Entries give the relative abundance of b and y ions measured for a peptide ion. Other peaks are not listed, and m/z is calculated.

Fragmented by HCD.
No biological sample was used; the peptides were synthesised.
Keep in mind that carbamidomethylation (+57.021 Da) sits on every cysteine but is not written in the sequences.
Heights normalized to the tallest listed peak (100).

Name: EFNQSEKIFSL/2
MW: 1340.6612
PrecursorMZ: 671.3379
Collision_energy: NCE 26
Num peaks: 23
132.102 23 y1
219.134 100 y2
277.118 13 b2
366.202 20 y3
391.161 6 b3
432.198 2 b7^2+
479.286 2 y4
488.740 4 b8^2+
519.220 8 b4
533.282 6 y9^2+
562.275 2 b9^2+
605.791 5 b10^2+
606.817 2 y10^2+
607.381 13 y5
735.294 7 b6
736.424 15 y6
823.456 41 y7
863.389 12 b7
951.515 12 y8
976.473 43 b8
1065.557 22 y9
1123.542 36 b9
1210.574 5 b10

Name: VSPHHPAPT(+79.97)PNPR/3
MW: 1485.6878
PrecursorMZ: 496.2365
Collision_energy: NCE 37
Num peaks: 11
175.119 18 y1
187.108 17 b2
272.172 25 y2
381.171 17 y6^2+
386.215 13 y3
421.219 7 b4
483.267 100 y4
558.278 15 b5
726.368 7 b7
761.334 9 y6
929.424 14 y8

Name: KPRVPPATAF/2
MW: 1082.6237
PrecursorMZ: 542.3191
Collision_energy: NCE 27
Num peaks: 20
166.086 38 y1
226.155 1 b2
237.123 36 y2
289.692 1 b5^2+
338.171 7 y3
338.219 4 b6^2+
373.737 10 b7^2+
382.256 2 b3
424.261 61 b8^2+
459.780 100 b9^2+
481.325 10 b4
506.261 4 y5
578.377 4 b5
603.314 11 y6
675.430 1 b6
746.467 27 b7
847.515 22 b8
858.483 3 y8
918.552 18 b9
955.536 16 y9

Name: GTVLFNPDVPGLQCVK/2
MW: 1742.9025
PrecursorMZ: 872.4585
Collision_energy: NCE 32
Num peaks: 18
147.113 4 y1
159.076 2 b2
246.181 2 y2
258.145 29 b3
371.229 12 b4
406.212 11 y3
450.752 1 y8^2+
518.297 3 b5
534.270 10 y4
556.792 4 y10^2+
647.354 3 y5
704.376 5 y6
801.429 100 y7
900.497 24 y8
1015.524 6 y9
1112.577 58 y10
1226.620 14 y11
1373.688 6 y12

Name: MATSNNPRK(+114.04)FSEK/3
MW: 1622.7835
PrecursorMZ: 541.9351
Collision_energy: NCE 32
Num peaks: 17
147.113 7 y1
203.085 15 b2
276.155 3 y2
304.133 2 b3
363.187 6 y3
503.277 4 y7^2+
510.256 3 y4
560.299 5 y8^2+
617.320 10 y9^2+
660.836 30 y10^2+
711.360 100 y11^2+
746.879 88 y12^2+
752.394 5 y5
1005.548 8 y7
1119.591 2 y8
1233.633 1 y9
1320.666 1 y10

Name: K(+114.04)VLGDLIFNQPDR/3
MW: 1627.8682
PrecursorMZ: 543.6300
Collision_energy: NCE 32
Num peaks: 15
175.119 24 y1
290.146 4 y2
342.214 7 b2
387.199 59 y3
388.688 3 y6^2+
455.298 10 b3
512.319 3 b4
515.257 21 y4
627.346 25 b5
629.300 62 y5
740.430 87 b6
776.369 100 y6
853.514 39 b7
889.453 6 y7
1000.583 4 b8

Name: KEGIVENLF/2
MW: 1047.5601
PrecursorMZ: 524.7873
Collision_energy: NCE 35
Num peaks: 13
166.086 100 y1
258.145 7 b2
279.170 13 y2
315.166 2 b3
328.684 3 b6^2+
385.706 3 b7^2+
393.213 2 y3
428.250 22 b4
442.248 3 b8^2+
527.319 29 b5
656.361 23 b6
770.404 62 b7
883.488 20 b8

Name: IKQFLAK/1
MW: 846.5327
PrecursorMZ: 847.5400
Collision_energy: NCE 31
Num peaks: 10
218.150 12 y2
242.186 17 b2
331.234 15 y3
370.245 22 b3
478.302 66 y4
517.313 65 b4
606.361 64 y5
630.397 84 b5
701.434 100 b6
734.456 16 y6

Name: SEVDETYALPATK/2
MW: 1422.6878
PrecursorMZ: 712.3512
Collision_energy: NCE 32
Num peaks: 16
147.113 4 y1
217.082 69 b2
248.160 11 y2
316.150 7 b3
319.198 4 y3
416.250 100 y4
431.177 4 b4
529.334 15 y5
600.372 18 y6
661.268 2 b6
763.435 21 y7
864.483 20 y8
895.368 1 b8
993.525 10 y9
1108.552 25 y10
1207.620 11 y11

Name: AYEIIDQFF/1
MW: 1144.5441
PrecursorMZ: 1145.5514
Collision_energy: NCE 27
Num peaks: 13
166.086 6 y1
235.108 29 b2
313.155 11 y2
364.150 100 b3
441.213 5 y3
477.234 91 b4
556.240 4 y4
590.318 23 b5
669.324 5 y5
705.345 15 b6
782.408 2 y6
833.404 11 b7
980.472 15 b8

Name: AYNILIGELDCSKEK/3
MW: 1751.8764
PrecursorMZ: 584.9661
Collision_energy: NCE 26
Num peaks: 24
147.113 3 y1
235.108 27 b2
276.155 2 y2
326.160 2 y5^2+
349.151 26 b3
440.216 3 y7^2+
462.235 7 b4
491.282 2 y4
504.737 2 y8^2+
533.248 31 y9^2+
575.319 5 b5
589.790 41 y10^2+
646.332 78 y11^2+
651.313 6 y5
688.403 1 b6
702.874 34 y12^2+
759.895 100 y13^2+
766.340 10 y6
841.427 14 y14^2+
879.424 9 y7
1008.467 4 y8
1065.488 36 y9
1178.572 16 y10
1291.656 7 y11

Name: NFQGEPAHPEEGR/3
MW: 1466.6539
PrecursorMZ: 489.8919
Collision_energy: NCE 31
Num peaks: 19
175.119 4 y1
232.140 15 y2
262.119 11 b2
294.143 9 y5^2+
361.183 6 y3
362.672 24 y6^2+
390.177 6 b3
398.191 3 y7^2+
446.717 70 y8^2+
511.239 3 y9^2+
539.749 37 y10^2+
587.278 100 y5
603.779 9 y11^2+
673.294 2 b6
724.337 14 y6
795.374 8 y7
892.427 31 y8
1021.470 3 y9
1078.491 2 y10

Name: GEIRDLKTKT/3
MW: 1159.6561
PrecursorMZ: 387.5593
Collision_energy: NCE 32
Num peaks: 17
120.066 21 y1
187.071 12 b2
239.155 3 y4^2+
248.160 23 y2
286.145 2 b5^2+
295.697 21 y5^2+
349.208 20 y3
431.261 4 y7^2+
456.257 13 b4
457.259 8 b8^2+
477.303 28 y4
487.803 11 y8^2+
521.306 3 b9^2+
552.325 2 y9^2+
571.283 100 b5
684.367 7 b6
812.462 15 b7

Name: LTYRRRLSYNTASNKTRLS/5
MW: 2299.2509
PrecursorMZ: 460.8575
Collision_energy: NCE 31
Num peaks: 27
106.050 10 y1
219.134 3 y2
238.645 2 y4^2+
302.692 6 y5^2+
349.545 2 b8^3+
359.714 5 y6^2+
375.235 16 y3
403.230 7 y7^2+
403.900 2 b9^3+
438.749 7 y8^2+
441.914 21 b10^3+
475.597 40 b11^3+
476.283 100 y4
489.272 4 y9^2+
499.276 25 b12^3+
528.286 25 b13^3+
534.303 10 b4
546.294 4 y10^2+
566.301 17 b14^3+
604.378 13 y5
608.999 2 b15^3+
662.368 6 b10^2+
712.891 2 b11^2+
718.421 5 y6
748.410 7 b12^2+
791.926 1 b13^2+
805.453 3 y7